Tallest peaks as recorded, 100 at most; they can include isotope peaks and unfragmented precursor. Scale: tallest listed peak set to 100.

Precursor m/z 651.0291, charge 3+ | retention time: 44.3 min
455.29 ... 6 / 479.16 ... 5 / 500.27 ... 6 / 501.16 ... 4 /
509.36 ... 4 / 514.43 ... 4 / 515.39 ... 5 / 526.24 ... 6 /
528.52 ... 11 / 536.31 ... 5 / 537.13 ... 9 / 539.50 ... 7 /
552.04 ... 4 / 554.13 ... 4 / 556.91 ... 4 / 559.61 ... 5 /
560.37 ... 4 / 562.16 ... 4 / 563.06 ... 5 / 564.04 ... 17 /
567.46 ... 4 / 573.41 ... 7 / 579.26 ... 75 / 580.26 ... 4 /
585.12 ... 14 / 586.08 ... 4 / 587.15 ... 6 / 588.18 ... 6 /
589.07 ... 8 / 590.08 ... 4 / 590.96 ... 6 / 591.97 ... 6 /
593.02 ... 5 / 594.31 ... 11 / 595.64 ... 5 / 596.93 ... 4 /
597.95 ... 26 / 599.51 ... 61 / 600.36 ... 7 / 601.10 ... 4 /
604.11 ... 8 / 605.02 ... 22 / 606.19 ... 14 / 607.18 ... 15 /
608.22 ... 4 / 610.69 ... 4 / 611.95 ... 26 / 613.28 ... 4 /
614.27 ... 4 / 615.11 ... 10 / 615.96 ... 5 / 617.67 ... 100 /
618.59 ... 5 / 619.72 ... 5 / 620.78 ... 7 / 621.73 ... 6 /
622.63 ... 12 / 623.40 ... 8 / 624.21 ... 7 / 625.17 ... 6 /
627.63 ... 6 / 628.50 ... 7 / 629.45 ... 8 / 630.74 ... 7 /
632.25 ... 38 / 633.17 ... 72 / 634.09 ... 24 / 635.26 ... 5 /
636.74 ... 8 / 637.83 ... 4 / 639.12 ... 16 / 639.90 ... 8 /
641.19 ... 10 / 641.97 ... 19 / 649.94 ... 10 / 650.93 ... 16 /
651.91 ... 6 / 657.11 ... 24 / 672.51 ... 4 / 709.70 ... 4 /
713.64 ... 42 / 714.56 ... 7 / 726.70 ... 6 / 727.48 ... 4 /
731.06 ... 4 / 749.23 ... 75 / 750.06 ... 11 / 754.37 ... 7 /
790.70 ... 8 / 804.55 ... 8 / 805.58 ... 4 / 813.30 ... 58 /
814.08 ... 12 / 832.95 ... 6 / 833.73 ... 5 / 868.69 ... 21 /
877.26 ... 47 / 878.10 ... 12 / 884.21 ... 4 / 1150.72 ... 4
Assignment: TPQQALDAAVQRGDVLLR, near certain, 99%
Mods: none | Calculated monoisotopic mass: 1950.0647 Da | Precursor mass error: +0.4 ppm | Share of listed intensity explained: 37% | Backbone bonds with an ion: 11 of 17 | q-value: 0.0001 | Residues whose order the peaks leave open: V10-R12, G13-D14, V15-R18
Peak assignments:
ion	m/z
y4	500.27
y6	672.51
y9^2	528.52
y10^2	564.04
y11^2	599.51
y12^2	657.11
y13^2	713.64
y14^2	749.23
y15^2	813.30
y16^2	877.26
y16^3	585.12
y17^3	617.67
b4	455.29
b5	526.24
b7	754.37

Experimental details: The digesting enzyme was trypsin. Fragment spectra were generated by CID and measured on LTQ Orbitrap Elite. The fragment scans are low resolution (about ±0.5 m/z).